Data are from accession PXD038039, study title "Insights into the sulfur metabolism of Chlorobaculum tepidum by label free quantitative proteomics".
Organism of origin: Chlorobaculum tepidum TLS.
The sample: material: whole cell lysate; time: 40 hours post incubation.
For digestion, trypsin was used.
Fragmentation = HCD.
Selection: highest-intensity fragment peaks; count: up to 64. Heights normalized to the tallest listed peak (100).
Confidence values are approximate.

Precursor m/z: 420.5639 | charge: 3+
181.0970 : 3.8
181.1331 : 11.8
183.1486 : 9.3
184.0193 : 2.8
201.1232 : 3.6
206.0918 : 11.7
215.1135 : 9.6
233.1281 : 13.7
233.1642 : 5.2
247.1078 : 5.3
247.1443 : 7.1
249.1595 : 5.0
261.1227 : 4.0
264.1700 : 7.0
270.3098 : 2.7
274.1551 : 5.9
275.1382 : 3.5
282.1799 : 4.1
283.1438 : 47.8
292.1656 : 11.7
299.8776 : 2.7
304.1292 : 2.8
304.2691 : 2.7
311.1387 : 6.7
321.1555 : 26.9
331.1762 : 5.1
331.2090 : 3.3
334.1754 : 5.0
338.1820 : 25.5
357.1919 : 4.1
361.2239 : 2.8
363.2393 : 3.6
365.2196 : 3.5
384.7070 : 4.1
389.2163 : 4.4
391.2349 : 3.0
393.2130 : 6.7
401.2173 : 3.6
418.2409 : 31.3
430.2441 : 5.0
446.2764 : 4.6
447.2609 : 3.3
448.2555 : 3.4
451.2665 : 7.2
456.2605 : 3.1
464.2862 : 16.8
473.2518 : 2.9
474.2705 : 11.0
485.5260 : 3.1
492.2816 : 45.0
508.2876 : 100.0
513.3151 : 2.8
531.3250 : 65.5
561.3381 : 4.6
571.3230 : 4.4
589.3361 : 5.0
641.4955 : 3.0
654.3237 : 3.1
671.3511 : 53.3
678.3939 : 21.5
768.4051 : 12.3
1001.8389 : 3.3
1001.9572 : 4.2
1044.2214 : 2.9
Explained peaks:
y2 338.1820
y3 451.2665
y4 508.2876
y5 671.3511
y6 768.4051
y6^2 384.7070
b2 292.1656
b3 393.2130
b4 492.2816
b5 589.3361
y2-NH3 321.1555
y5-NH3 654.3237
b2-H2O 274.1551
b2-NH3 275.1382
b4-H2O 474.2705
b5-H2O 571.3230
a2 264.1700
a3 365.2196
a4 464.2862
a5 561.3381
TV internal 201.1232
PY-CO internal 233.1281
PY internal 261.1227
YGL internal 334.1754
Peptide call: KYTVPYGLYR (0.99)
PTMs: none
Theoretical neutral mass: 1258.6710 Da
Error: -0.9 ppm
Bonds covered: 7 of 9
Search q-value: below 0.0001
Protein: CRISPR-associated protein, TM1801 family (CT1132, Q8KDC2)
Location: 185-194
Species: Chlorobaculum tepidum
Likely also present: YFLSVGR, 2+, precursor 421.23. Ions: b2 311.1387, y3 331.2090, y4 418.2409, y5 531.3250, y6 678.3939